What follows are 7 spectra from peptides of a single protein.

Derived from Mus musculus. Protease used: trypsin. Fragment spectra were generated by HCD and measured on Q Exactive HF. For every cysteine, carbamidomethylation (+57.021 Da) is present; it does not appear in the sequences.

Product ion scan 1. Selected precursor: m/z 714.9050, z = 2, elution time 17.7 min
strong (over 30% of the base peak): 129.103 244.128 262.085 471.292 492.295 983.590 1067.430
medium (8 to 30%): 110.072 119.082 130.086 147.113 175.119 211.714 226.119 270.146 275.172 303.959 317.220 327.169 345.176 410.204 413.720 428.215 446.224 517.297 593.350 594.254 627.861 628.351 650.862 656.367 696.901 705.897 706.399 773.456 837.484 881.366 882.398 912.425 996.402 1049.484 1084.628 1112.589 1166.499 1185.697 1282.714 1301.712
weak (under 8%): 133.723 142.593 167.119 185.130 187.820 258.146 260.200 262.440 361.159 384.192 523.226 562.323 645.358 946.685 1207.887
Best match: KDTTPIKQAEGIK, probability 0.99
Peak annotations:
  129.103 y1-H2O
  130.086 y1-NH3
  147.113 y1
  226.119 b2-H2O
  244.128 b2
  260.200 y2
  317.220 y3
  327.169 b3-H2O
  345.176 b3
  428.215 b4-H2O
  446.224 b4
  492.295 y9²⁺
  517.297 y5
  593.350 y11²⁺
  645.358 y6
  650.862 y12²⁺
  656.367 b6
  705.897 precursor-H2O²⁺
  706.399 precursor-NH3²⁺
  773.456 y7
  983.590 y9
  1084.628 y10
  1112.589 b10
  1185.697 y11
  1282.714 b12

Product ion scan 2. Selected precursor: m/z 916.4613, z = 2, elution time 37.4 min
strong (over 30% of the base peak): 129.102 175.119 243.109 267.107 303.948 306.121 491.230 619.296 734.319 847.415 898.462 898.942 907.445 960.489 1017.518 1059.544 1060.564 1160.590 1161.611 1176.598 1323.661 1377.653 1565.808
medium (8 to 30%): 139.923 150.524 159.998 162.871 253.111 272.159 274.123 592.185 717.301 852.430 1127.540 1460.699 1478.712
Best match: EHGGKYTVILDNAVCR, probability 0.99
Peak annotations:
  175.119 y1
  267.107 b2
  306.121 b3-H2O
  491.230 b5-H2O
  619.296 y5
  717.301 y6-NH3
  734.319 y6
  847.415 y7
  907.445 precursor-H2O²⁺
  960.489 y8
  1059.544 y9
  1160.590 y10
  1323.661 y11
  1565.808 y14

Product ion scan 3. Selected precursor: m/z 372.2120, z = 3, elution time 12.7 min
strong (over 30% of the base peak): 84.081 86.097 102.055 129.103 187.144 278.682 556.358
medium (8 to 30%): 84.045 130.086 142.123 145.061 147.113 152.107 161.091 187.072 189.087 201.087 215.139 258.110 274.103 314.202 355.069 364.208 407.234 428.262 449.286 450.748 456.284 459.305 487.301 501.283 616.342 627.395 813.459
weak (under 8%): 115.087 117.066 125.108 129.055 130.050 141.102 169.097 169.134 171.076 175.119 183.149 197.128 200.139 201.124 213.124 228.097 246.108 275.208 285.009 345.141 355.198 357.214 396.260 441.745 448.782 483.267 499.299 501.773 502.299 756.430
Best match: LTSGEAPGVRK, probability 0.99
Peak annotations:
  84.045 Imm-E-H2O
  84.081 Imm-K-NH3
  86.097 Imm-L/I
  102.055 Imm-E
  117.066 int. SG-CO
  129.103 y1-H2O
  130.086 y1-NH3
  141.102 int. AP-CO
  145.061 int. SG
  147.113 y1
  161.091 int. TS-CO
  169.097 int. AP
  171.076 int. TS-H2O
  187.072 int. GE
  187.144 a2
  189.087 int. TS
  197.128 b2-H2O
  201.087 int. EA
  215.139 b2
  228.097 int. TSG-H2O
  246.108 int. TSG
  258.110 int. GEA
  274.103 int. SGE
  278.682 y5²⁺
  314.202 y6²⁺
  345.141 int. SGEA
  407.234 y8²⁺
  441.745 y9-H2O²⁺
  450.748 y9²⁺
  459.305 y4
  556.358 y5
  627.395 y6
  756.430 y7
  813.459 y8

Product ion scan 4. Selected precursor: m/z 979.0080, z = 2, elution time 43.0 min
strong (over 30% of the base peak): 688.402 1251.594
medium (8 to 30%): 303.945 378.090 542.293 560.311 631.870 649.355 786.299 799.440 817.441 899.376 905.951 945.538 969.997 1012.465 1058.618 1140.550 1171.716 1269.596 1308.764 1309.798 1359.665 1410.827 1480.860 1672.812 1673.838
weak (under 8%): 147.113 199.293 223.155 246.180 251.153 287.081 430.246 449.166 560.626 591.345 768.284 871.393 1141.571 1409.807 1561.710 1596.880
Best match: CGCVATHLLKEPPTFVK, probability 0.99
Peak annotations:
  147.113 y1
  246.180 y2
  378.090 b3
  542.293 int. PPTFV
  591.345 y5
  688.402 y6
  768.284 b7-H2O
  786.299 b7
  799.440 y7-H2O
  817.441 y7
  871.393 a8
  899.376 b8
  905.951 b16²⁺
  945.538 y8
  969.997 precursor-H2O²⁺
  1012.465 b9
  1058.618 y9
  1140.550 b10
  1171.716 y10
  1251.594 b11-H2O
  1269.596 b11
  1308.764 y11
  1409.807 y12
  1480.860 y13

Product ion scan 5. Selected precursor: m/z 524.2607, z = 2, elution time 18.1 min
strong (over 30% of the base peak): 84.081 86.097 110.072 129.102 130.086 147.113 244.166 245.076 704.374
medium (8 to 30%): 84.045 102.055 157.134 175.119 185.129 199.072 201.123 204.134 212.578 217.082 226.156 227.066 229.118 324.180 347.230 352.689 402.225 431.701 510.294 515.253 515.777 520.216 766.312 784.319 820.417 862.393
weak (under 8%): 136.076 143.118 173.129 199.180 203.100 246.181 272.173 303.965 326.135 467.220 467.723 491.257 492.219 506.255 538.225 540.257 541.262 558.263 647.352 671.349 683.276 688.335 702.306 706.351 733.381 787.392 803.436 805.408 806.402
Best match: EDVGHYTVK, probability 0.99
Peak annotations:
  84.045 Imm-E-H2O
  84.081 Imm-K-NH3
  102.055 a1
  110.072 Imm-H
  129.102 y1-H2O
  130.086 y1-NH3
  136.076 Imm-Y
  147.113 y1
  173.129 int. TV-CO
  201.123 int. TV
  217.082 a2
  227.066 b2-H2O
  245.076 b2
  246.181 y2
  324.180 y5²⁺
  326.135 b3-H2O
  347.230 y3
  352.689 y6²⁺
  402.225 y7²⁺
  510.294 y4
  515.253 precursor-H2O²⁺
  520.216 b5-H2O
  538.225 b5
  647.352 y5
  683.276 b6-H2O
  704.374 y6
  784.319 b7-H2O
  803.436 y7

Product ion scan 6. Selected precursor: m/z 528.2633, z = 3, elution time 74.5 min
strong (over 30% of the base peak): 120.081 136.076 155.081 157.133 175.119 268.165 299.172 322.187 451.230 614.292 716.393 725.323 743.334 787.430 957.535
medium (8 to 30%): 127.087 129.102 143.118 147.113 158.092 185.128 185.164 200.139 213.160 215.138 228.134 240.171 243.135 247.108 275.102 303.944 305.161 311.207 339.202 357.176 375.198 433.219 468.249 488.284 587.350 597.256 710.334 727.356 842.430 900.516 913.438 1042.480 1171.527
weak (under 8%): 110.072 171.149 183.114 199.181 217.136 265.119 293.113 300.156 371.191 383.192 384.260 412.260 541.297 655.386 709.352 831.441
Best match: ALNLEEGIEYEFR, probability 0.99
Peak annotations:
  120.081 Imm-F
  136.076 Imm-Y
  157.133 a2
  158.092 y1-NH3
  175.119 y1
  185.128 b2
  200.139 int. LN-CO
  215.138 int. LE-CO
  228.134 int. LN
  243.135 int. LE
  265.119 int. EY-CO
  275.102 int. EY-H2O
  293.113 int. EY
  299.172 b3
  300.156 int. EGI
  305.161 y2-NH3
  322.187 y2
  357.176 int. NLE
  384.260 a4
  412.260 b4
  433.219 y3-H2O
  451.230 y3
  541.297 b5
  614.292 y4
  709.352 b7-H2O
  710.334 b7-NH3
  725.323 y5-H2O
  727.356 b7
  743.334 y5
  913.438 y7
  1042.480 y8
  1171.527 y9

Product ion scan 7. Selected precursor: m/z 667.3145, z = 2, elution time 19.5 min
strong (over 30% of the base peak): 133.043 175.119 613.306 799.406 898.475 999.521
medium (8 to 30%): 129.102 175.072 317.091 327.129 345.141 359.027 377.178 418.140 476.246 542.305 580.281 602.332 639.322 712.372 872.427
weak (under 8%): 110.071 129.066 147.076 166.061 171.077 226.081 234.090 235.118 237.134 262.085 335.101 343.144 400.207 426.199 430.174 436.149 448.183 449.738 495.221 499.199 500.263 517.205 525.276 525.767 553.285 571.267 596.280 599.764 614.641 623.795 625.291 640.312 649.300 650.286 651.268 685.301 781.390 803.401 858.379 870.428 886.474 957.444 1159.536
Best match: SSCTVSVHVSDR, probability 0.99
Peak annotations:
  110.071 Imm-H
  133.043 Imm-C(cam)
  147.076 a2
  175.072 b2
  175.119 y1
  234.090 int. CT-CO
  237.134 int. VH
  262.085 int. CT
  317.091 b3-H2O
  335.101 b3
  377.178 y3
  400.207 y7²⁺
  418.140 b4-H2O
  436.149 b4
  448.183 int. SCTV
  449.738 y8²⁺
  476.246 y4
  500.263 y9²⁺
  517.205 b5-H2O
  580.281 y10²⁺
  596.280 y5-NH3
  613.306 y5
  623.795 y11²⁺
  712.372 y6
  781.390 y7-H2O
  799.406 y7
  858.379 b8
  898.475 y8
  957.444 b9
  999.521 y9

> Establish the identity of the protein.
Titin (Ttn, A2ASS6).